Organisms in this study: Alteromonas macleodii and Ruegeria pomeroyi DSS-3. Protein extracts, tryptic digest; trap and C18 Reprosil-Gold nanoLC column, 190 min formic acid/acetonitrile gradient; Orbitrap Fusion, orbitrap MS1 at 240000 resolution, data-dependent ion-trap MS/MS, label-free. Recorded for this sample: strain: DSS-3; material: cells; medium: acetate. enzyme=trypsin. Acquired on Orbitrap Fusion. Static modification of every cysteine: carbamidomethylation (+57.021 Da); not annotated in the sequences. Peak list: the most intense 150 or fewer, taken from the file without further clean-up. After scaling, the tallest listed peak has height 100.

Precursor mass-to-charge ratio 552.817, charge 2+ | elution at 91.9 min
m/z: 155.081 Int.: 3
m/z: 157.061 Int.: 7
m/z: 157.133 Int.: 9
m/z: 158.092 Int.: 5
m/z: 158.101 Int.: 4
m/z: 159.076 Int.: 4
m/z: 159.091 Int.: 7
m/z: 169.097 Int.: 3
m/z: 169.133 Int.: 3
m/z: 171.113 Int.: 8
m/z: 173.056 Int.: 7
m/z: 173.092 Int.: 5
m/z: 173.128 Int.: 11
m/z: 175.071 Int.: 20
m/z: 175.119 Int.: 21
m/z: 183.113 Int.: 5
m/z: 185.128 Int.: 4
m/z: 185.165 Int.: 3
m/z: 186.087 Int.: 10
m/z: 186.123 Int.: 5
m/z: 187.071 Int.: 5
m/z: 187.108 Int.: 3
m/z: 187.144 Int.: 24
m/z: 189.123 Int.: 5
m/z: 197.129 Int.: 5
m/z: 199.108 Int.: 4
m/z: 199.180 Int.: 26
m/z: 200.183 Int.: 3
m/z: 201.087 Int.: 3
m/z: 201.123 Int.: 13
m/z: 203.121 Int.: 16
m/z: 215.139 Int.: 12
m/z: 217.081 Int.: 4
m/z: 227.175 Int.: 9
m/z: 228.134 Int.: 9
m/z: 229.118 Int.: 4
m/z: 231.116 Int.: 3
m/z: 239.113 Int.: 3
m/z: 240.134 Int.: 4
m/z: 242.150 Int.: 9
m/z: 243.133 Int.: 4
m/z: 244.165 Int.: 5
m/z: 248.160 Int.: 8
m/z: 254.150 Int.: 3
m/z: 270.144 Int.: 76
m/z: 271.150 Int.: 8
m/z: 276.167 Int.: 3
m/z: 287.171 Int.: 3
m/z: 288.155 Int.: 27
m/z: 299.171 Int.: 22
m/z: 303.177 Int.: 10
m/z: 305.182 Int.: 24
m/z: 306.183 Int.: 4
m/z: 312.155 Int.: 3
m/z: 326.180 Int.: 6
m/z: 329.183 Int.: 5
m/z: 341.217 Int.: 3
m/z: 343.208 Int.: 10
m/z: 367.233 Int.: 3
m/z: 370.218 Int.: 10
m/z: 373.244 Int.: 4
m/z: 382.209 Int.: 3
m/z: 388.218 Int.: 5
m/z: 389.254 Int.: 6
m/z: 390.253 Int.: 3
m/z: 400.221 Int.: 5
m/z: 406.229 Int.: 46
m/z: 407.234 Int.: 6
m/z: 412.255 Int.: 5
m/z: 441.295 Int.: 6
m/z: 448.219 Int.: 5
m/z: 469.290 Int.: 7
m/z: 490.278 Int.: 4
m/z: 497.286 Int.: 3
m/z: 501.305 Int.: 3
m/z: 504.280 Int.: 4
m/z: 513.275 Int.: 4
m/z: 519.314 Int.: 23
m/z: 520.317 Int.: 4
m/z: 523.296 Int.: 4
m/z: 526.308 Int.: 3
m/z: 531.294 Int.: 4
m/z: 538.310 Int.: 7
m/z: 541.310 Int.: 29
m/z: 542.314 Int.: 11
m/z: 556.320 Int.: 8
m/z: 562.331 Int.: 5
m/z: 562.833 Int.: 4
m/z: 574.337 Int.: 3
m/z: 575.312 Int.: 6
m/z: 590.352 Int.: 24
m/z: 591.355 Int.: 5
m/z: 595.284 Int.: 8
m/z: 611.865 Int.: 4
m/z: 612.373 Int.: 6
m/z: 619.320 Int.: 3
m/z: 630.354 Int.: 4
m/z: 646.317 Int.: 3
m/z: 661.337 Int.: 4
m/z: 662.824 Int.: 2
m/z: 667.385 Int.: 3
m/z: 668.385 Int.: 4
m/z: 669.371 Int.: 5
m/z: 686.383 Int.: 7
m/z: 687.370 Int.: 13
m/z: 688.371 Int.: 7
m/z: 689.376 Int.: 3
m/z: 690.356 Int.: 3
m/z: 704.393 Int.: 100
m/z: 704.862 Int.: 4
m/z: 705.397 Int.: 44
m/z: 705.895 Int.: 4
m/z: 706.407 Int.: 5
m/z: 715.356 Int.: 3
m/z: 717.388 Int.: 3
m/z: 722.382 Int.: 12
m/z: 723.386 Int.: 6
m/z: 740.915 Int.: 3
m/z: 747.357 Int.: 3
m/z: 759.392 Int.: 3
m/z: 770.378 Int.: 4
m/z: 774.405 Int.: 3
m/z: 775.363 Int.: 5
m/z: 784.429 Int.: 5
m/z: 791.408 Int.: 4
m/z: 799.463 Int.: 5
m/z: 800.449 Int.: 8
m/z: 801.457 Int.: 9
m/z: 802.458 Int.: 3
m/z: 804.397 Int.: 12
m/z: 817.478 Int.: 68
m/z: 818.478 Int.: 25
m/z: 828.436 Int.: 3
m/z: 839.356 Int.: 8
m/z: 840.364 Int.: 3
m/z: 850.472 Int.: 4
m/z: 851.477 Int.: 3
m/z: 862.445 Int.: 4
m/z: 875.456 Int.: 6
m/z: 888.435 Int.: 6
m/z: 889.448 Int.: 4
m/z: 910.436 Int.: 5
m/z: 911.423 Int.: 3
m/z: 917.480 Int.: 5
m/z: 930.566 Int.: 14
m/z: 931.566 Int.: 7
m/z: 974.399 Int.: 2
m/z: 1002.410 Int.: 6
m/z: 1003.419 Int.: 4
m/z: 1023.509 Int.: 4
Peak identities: 157.061 is b(2)-H2O; 157.133 is AL-CO internal; 158.092 is NA-CO internal; 159.076 is TG internal; 173.128 is SL-CO internal; 175.071 is b(2); 183.113 is SL-H2O internal; 185.128 is AL internal; 186.087 is NA internal; 187.144 is LT-CO internal; 197.129 is LT-H2O internal; 199.180 is LI-CO internal; 200.183 is LI-CO internal iso1; 201.123 is SL internal; 215.139 is LT internal; 227.175 is LI internal; 228.134 is IN internal; 248.160 is y(2); 270.144 is b(3)-H2O; 271.150 is b(3)-H2O iso1; 287.171 is y(3)-H2O; 288.155 is b(3); 299.171 is INA internal; 305.182 is y(3); 306.183 is y(3) iso1; 341.217 is LIN internal; 388.218 is y(4)-H2O; 400.221 is NALT internal; 406.229 is y(4); 407.234 is y(4) iso1; 412.255 is LINA internal; 501.305 is y(5)-H2O; 519.314 is y(5); 520.317 is y(5) iso1; 590.352 is y(6); 591.355 is y(6) iso1; 686.383 is y(7)-H2O; 687.370 is y(7)-NH3; 688.371 is y(7)-NH3 iso1; 689.376 is y(7)-NH3 iso2; 704.393 is y(7); 705.397 is y(7) iso1; 706.407 is y(7) iso2; 799.463 is y(8)-H2O; 800.449 is b(8); 817.478 is y(8); 818.478 is y(8) iso1; 930.566 is y(9); 931.566 is y(9) iso1
Leading candidate: SSLINALTGTK
Confidence: 99%
Alternative assignments: -
Cleavages seen: 8 of 10 | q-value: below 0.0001 | Protein match: Probable GTP-binding protein EngB (engB, Q5LW13) | Protein positions: 59-69 | Species: Ruegeria pomeroyi | Observed mass: 1103.619 Da